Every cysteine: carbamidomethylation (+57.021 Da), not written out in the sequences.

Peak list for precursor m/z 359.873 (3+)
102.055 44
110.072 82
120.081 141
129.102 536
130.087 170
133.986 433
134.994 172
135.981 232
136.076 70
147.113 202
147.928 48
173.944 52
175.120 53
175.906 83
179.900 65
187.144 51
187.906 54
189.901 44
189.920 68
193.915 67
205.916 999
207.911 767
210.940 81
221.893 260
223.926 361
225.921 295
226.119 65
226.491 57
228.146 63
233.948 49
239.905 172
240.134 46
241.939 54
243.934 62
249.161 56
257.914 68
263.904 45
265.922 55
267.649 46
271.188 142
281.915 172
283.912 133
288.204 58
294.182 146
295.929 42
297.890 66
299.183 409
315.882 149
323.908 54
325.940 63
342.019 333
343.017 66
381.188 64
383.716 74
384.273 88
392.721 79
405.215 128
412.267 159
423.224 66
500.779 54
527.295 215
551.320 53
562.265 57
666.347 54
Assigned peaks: 129.102 [y1-18]; 299.183 [b3]; 527.295 [b5]; 147.113 [y1]; 130.087 [y1-17]; 412.267 [b4]; 294.182 [y2]; 271.188 [a3]; 120.081 [F immonium]; 405.215 [y3-18]; 384.273 [a4]; 392.721 [b7^2]; 383.716 [b7-18^2]; 423.224 [y3]; 228.146 [b2]; 666.347 [y5]; 551.320 [y4]; 267.649 [y4-17^2]; 102.055 [E immonium]
Ranking: {"RAALDKEFK": 0.99}
PTMs: none
Calculated monoisotopic mass: 1076.5978 Da
Share of listed intensity explained: 31%
Bonds covered: 7 of 8
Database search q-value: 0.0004
Source protein: FACT complex subunit SPT16 (SPT16, P32558)
Neutral mass: 1076.597 Da
Stretches of unproven order: R1-A2

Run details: Organism(s): Saccharomyces cerevisiae. Recorded for this sample: strain: W303 background; material: cell extract immunoprecipitate; time: mid S-phase; extract: IgG immunoprecipitation, gel lane cut into 40 slices. Proteins were subjected to digestion with trypsin. Instrument | Orbitrap Exploris 480.